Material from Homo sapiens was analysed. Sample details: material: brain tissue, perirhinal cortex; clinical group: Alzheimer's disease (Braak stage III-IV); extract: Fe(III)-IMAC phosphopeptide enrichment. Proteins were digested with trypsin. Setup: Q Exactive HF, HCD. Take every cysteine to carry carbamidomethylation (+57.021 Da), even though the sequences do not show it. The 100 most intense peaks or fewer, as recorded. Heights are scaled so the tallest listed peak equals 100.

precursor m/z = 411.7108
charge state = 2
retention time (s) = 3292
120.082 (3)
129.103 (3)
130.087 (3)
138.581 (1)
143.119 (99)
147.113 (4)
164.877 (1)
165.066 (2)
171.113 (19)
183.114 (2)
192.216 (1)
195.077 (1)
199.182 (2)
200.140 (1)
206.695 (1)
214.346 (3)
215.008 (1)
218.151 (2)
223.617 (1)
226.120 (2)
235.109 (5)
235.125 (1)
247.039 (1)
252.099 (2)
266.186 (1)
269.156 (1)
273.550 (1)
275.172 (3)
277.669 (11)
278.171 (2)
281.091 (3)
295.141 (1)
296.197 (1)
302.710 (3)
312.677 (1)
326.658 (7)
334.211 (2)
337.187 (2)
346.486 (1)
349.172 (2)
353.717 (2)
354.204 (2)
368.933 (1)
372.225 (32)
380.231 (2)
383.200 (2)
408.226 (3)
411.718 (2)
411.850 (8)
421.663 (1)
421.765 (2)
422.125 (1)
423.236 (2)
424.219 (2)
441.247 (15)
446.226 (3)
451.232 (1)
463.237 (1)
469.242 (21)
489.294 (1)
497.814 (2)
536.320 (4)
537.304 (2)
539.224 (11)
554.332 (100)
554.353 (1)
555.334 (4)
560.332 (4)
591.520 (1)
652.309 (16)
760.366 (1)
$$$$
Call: GLLS(+79.97)PGAK - 99%
Modified residues: phosphorylation on S4 | Chemical formula: C33H60N9O13P | Calculated mass: 821.4048 Da | Precursor error: +2.7 ppm | Intensity explained: 74% | Bonds covered: 7 of 7 | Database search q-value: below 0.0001 | Neutral mass: 821.407 Da | Order taken from the database: none
Fragment assignments: y1 (147.113), y2 (218.151), y3 (275.172), y4 (372.225), y5 (539.224), y6 (652.309), y6++ (326.658), y7++ (383.200), b2 (171.113), y1-H2O (129.103), y1-NH3 (130.087), y2-H2O (200.140), y5-H3PO4 (441.247), y6-H3PO4 (554.332), y6-H3PO4++ (277.669), y7-H3PO4++ (334.211), b3-H2O (266.186), a2 (143.119), int. PGA (226.120), int. LS(+79.97) (281.091), y6-H3PO4++ 13C (278.171), y6-H3PO4 13C (555.334)